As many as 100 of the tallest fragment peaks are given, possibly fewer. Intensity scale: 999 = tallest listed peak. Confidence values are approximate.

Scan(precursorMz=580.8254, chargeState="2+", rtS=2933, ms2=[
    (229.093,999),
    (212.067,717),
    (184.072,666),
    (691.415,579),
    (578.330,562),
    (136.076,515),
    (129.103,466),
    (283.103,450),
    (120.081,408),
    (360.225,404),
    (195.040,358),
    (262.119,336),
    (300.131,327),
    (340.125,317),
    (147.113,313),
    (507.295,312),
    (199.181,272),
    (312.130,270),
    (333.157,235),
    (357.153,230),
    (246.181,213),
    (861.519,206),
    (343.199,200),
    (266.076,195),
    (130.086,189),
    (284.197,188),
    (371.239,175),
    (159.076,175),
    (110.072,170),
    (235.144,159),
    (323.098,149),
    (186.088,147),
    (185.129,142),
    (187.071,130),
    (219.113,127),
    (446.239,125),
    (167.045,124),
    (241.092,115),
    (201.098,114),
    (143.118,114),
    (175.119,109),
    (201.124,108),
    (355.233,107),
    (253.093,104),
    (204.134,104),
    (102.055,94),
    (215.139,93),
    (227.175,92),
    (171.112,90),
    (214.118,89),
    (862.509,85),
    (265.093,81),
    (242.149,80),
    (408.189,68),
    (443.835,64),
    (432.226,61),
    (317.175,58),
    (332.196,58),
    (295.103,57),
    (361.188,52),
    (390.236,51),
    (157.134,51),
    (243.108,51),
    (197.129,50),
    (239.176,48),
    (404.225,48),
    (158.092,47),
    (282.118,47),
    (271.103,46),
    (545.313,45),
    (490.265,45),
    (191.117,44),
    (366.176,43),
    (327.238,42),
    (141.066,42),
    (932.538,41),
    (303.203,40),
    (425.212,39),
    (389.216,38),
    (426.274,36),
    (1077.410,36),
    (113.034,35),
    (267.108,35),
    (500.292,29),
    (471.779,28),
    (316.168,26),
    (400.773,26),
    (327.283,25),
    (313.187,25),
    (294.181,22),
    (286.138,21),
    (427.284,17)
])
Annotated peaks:
ion	m/z
imm(F)	120.08
y1-H2O	129.10
y1-NH3	130.09
int GI-CO	143.12
y1	147.11
int IA-CO	157.13
int NA-CO	158.09
int GI	171.11
int IA	185.13
int NA	186.09
int AF-CO	191.12
int II-CO	199.18
a2	201.10
b2-NH3	212.07
int NV	214.12
int AF	219.11
int II	227.18
b2	229.09
int AGI	242.15
int NAG	243.11
y2	246.18
int FN	262.12
b3-H2O	282.12
b3-NH3	283.10
int GII	284.20
b3	300.13
int IAF	332.20
int AFN	333.16
b4-NH3	340.13
y3-NH3	343.20
int AGII	355.23
b4	357.15
y3	360.23
int FNV	361.19
int AFNV	432.23
int IAFN	446.24
y4-NH3	490.27
y4	507.30
y5	578.33
y6	691.42
y8	861.52
Proposed sequence: NNAGIIAFNVK, high
Elemental formula: C52H85N15O15
Calculated mass: 1159.6350 Da
Intensity explained: 65%
Cleavages seen: 9 of 10
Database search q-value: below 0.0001

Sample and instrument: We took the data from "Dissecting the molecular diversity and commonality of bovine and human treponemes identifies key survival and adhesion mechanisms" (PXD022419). Conditions of this sample: material: cell pellet. Enzymatic digestion was performed using trypsin. Instrument = Q Exactive.